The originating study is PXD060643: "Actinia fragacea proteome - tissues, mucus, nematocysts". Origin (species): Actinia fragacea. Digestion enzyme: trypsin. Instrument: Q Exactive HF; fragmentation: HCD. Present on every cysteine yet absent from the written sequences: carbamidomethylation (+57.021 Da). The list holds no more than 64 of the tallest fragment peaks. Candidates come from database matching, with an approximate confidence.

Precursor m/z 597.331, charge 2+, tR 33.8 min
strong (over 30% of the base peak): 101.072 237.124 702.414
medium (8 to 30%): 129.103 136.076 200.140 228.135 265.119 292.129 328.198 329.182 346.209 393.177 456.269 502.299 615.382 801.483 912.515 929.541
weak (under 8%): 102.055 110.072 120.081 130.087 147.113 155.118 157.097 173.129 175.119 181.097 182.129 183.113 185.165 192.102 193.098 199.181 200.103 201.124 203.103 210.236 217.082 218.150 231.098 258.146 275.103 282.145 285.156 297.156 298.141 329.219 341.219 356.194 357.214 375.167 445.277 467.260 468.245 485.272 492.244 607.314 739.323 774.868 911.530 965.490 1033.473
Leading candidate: TYQVSLGVQAK (prob. 99%)
PTMs: none
Share of listed intensity explained: 84%
Backbone bonds with an ion: 9 of 10
Protein match: Tropomyosin-1-like (LOC116307355, A0A6P8J928)
Residues the ladder does not order: T1-Y2
Peak assignments: a2 237.124, Imm-Q 101.072, y7 702.414, y5 502.299, y8 801.483, Imm-Y 136.076, y2-H2O 200.140, b2 265.119, y9 929.541, y3 346.209, y9-NH3 912.515, b3 393.177, y9-H2O^2 456.269, y3-NH3 329.182, y1-H2O 129.103, QV internal 228.135, y3-H2O 328.198, y6 615.382, YQ internal 292.129, y1 147.113, y2 218.150, GVQ internal 285.156, VSLG internal 357.214, y4 445.277, y2-NH3 201.124, y5-NH3 485.272, y9-H2O 911.530, y1-NH3 130.087, SLG internal 258.146, GV internal 157.097, GVQA internal 356.194, QA internal 200.103, b3-H2O 375.167, b4 492.244